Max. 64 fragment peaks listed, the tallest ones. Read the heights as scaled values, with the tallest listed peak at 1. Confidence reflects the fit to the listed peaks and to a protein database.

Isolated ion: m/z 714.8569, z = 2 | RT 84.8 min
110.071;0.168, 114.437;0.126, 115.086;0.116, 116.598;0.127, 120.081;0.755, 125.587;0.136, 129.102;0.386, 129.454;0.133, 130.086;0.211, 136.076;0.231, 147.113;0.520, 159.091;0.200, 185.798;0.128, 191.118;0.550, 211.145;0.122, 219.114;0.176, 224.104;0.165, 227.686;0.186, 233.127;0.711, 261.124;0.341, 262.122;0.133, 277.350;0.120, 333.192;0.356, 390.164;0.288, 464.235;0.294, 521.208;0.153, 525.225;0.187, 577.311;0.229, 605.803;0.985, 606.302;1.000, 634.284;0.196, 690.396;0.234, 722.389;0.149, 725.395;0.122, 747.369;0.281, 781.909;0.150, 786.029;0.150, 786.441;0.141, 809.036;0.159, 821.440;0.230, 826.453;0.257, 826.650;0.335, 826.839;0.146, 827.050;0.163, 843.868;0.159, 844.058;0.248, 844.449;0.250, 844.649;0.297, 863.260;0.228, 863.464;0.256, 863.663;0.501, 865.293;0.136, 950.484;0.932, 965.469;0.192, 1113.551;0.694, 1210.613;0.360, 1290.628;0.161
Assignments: 147.113 (y1 +K); 333.192 (y2 +W); 464.235 (y3 +M); 577.311 (y4 +L); 690.396 (y5 +L); 821.440 (y6 +M); 950.484 (y7 +E); 1113.551 (y8 +Y); 1210.613 (y9 +P); 605.803 (y9^2+); 219.114 (b2 +FA); 965.469 (b8); 129.102 (y1-H2O); 130.086 (y1-NH3); 191.118 (a2); 233.127 (int. PY-CO); 261.124 (int. PY); 390.164 (int. PYE); 521.208 (int. PYEM); 120.081 (imm F); 136.076 (imm Y); 159.091 (imm W); 606.302 (y9^2+ isotope)
First choice: FAPYEMLLMWK (99%)
Formula: C70H101N13O15S2
Theoretical neutral mass: 1427.6982 Da
Precursor mass error: +0.8 ppm
Share of listed intensity explained: 61%
Backbone bonds with an ion: 9 of 10
Stretches of unproven order: F1-A2

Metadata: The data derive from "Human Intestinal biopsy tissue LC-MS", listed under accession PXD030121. The sample comes from Homo sapiens. Experimental condition: material: colon biopsy tissue; clinical group: severe ulcerative colitis; treatment: none (no infliximab history). Digested with trypsin. How were the spectra acquired? On Orbitrap Exploris 480, using HCD.